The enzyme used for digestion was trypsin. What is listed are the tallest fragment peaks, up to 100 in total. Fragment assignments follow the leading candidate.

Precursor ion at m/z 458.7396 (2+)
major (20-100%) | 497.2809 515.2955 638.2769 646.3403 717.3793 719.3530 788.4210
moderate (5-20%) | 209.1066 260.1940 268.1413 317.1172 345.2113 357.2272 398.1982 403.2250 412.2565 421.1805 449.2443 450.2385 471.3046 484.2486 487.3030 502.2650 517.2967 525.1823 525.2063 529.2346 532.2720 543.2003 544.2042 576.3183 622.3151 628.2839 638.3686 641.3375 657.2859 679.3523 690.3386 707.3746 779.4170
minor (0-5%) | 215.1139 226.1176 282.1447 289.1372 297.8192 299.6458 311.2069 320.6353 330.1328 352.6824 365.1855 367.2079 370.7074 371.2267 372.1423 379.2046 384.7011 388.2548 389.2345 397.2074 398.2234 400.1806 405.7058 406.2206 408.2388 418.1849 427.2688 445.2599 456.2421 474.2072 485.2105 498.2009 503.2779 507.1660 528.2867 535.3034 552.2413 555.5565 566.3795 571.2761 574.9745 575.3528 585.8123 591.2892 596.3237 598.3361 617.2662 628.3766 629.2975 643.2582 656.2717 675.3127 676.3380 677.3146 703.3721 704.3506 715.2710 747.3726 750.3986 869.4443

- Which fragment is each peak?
  m/z 717.3793: y(6)
m/z 788.4210: y(7)
m/z 646.3403: y(5)
m/z 517.2967: y(4)
m/z 657.2859: b(6)
m/z 529.2346: b(5)
m/z 260.1940: y(2)
m/z 371.2267: y(3)-17
m/z 388.2548: y(3)
m/z 400.1806: b(4)

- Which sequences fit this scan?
  - (+57.02)-AAAEEQIK | fairly confident, 90%

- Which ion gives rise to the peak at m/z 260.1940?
  m/z 260.1940: y(2), the last 2 residues (IK), charge 1+.